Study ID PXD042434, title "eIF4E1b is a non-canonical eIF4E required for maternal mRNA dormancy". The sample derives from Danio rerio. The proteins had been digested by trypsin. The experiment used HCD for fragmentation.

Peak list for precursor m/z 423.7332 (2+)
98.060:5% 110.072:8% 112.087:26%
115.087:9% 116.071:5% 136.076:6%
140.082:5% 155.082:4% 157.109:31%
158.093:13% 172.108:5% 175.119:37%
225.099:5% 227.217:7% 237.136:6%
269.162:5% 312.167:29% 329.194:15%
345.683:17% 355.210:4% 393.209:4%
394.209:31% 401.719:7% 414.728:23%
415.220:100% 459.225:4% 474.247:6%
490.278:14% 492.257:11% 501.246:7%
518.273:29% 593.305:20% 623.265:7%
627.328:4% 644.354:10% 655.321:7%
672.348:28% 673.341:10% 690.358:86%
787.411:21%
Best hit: RPTYPGR
Probability: 99%
Could also be: none in contention
Theoretical neutral mass: 845.4508 Da
Precursor mass error: +1.3 ppm
Share of listed intensity explained: 79%
Backbone bonds with an ion: 5 of 6
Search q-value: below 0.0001
Organism: Danio rerio
Precursor neutral mass: 845.452 Da
Stretches of unproven order: P5-G6
Peak assignments:
112.087	imm R-NH3
136.076	imm Y
155.082	internal PG
157.109	y1-H2O
158.093	y1-NH3
175.119	y1
237.136	b2-NH3
312.167	y3-NH3
329.194	y3
345.683	y6++
355.210	b3
414.728	p-H2O++
415.220	p-NH3++
459.225	internal PTYP
474.247	y4-H2O
490.278	a4
492.257	y4
501.246	b4-NH3
518.273	b4
593.305	y5
644.354	a6
655.321	b6-NH3
672.348	b6
690.358	y6